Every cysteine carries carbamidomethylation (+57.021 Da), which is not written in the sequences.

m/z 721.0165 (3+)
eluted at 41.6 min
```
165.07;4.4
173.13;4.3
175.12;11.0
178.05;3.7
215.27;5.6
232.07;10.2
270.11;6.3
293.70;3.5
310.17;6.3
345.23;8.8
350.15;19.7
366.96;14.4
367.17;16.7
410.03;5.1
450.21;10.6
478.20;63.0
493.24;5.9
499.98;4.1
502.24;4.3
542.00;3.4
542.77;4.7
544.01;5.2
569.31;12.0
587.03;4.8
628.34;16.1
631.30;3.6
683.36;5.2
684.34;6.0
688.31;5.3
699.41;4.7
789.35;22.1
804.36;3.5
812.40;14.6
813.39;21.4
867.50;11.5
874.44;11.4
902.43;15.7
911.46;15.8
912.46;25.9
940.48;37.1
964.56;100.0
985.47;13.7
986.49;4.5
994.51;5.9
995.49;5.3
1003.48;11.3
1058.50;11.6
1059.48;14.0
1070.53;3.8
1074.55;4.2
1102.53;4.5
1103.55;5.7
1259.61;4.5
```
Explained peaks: y(8) at 912.46; b(7) at 789.35; y(7) at 813.39; b(8) at 902.43; y(9) at 1059.48; b(9)-H2O at 985.47; y(5) at 569.31; a(8) at 874.44; b(9) at 1003.48; y(1) at 175.12; y(3) at 345.23; y(6) at 684.34; b(9)-H2O^2 at 493.24; b(10) isotope at 1103.55; b(6) at 688.31; y(9)-CH4SO at 995.49; b(10)-H2O^2 at 542.77; b(10) at 1102.53; y(11) at 1259.61; b(9)^2 at 502.24; a(10) at 1074.55
Best hit: MRPSTDTITVM(+15.99)VEN(+0.98)SHGLR
Probability: 90%
Modifications: oxidation on M11 and deamidation on N14
Molecular formula: C88H149N27O32S2
Calculated mass: 2160.0303 Da
Error: -1.2 ppm
Matched intensity: 34%
Backbone bonds with an ion: 11 of 18
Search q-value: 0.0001
Measured neutral mass: 2160.028 Da
Residues whose order the peaks leave open: M1-D6, S15-H16, G17-L18

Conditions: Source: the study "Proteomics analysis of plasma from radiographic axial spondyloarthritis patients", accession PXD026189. The sample derives from Homo sapiens. Conditions of this sample: material: depleted plasma; treatment: adalimumab; clinical group: axial spondyloarthritis, responder. The proteins underwent trypsin digestion. Measurements were performed with Q Exactive HF as the instrument.